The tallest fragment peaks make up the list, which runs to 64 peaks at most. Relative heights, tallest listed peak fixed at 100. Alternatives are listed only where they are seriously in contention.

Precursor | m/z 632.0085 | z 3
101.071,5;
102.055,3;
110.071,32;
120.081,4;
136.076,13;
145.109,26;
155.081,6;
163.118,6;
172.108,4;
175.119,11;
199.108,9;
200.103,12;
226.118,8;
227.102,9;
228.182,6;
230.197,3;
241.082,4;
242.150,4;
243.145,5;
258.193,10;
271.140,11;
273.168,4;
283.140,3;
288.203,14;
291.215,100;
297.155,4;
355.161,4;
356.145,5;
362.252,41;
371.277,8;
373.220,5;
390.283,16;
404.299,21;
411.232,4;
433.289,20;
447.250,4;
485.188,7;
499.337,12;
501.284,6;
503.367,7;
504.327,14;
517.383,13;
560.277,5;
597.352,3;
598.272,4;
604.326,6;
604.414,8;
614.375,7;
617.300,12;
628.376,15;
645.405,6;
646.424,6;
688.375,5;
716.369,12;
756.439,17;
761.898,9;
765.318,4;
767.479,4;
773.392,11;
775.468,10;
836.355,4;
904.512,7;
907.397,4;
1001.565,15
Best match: (+144.10)-QTGEGVGPQEYTLVK(+144.10) - 0.99
Mods: an iTRAQ 4-plex tag on the N-terminus and an iTRAQ 4-plex tag on K15 | Formula: C78[13C]6H136N20[15N]2O27 | Calculated monoisotopic mass: 1893.0087 Da | Mass error: -2.7 ppm | Share of listed intensity explained: 35% | Backbone bonds with an ion: 10 of 14 | From protein: Leucine--tRNA ligase, cytoplasmic (Lars1, Q8BMJ2) | Position in protein: 256-270 | Neutral mass: 1893.004 Da | Stretches of unproven order: T2-E4, P8-E10
Ions assigned: Q immonium (101.071); E immonium (102.055); Y immonium (136.076); cleaved tag (145.109); b1 (273.168); internal-GPQ (283.140); y1 (291.215); internal-PQE (355.161); y2 (390.283); y3 (503.367); b4 (560.277); y4 (604.414); b5 (617.300); a6 (688.375); b6 (716.369); y5 (767.479); b7 (773.392)

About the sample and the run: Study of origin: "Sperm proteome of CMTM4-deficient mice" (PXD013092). Sampled organism(s): Mus musculus. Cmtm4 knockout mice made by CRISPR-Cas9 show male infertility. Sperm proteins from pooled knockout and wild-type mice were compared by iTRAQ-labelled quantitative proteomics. Sample details: material: sperm; itraq mix: Cmtm4 knockout and wild type. Digested with trypsin. Mass spectrometer used: Q Exactive.